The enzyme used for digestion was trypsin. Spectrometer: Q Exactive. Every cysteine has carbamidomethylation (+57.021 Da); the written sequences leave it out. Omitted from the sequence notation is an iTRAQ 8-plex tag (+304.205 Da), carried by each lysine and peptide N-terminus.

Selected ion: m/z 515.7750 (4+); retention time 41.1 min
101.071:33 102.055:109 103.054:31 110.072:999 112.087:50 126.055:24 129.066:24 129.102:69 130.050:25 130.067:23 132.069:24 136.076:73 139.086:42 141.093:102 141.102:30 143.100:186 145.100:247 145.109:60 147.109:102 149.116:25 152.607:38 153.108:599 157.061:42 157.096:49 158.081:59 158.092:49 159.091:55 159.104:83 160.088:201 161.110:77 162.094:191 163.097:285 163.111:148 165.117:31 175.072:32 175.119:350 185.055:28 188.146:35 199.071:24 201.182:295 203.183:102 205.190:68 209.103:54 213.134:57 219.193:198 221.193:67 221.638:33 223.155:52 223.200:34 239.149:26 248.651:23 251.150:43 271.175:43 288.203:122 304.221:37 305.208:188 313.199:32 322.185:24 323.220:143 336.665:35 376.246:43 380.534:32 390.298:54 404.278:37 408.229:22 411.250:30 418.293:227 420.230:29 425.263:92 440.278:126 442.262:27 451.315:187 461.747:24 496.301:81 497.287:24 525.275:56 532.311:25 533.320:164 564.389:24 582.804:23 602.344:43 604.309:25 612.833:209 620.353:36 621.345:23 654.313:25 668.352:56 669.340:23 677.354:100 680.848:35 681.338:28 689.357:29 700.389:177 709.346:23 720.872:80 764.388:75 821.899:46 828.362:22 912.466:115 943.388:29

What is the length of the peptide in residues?
It has 16 residues.

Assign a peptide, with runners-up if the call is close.
IDSSEGVRPDGFAHIR, 99%

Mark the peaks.
102.055 immonium E, 110.072 immonium H, 112.087 immonium R-NH3, 158.092 y1-NH3+, 175.119 y1+, 213.134 y3++, 248.651 y4++, 271.175 y2-NH3+, 288.203 y2+, 313.199 internal-GVR, 322.185 y5++, 390.298 a1+, 408.229 y3-NH3+, 418.293 b1+, 425.263 y3+, 496.301 y4+, 533.320 b2+, 602.344 b3-H2O+, 612.833 y11++, 620.353 b3+, 668.352 y12-H2O++, 677.354 y12++, 680.848 b10++, 700.389 y6+, 720.872 y13++, 764.388 y14++, 821.899 y15++, 912.466 y8+

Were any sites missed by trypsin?
No missed sites.

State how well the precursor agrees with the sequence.
Calculated m/z 515.7761 implies an error of -2.2 ppm.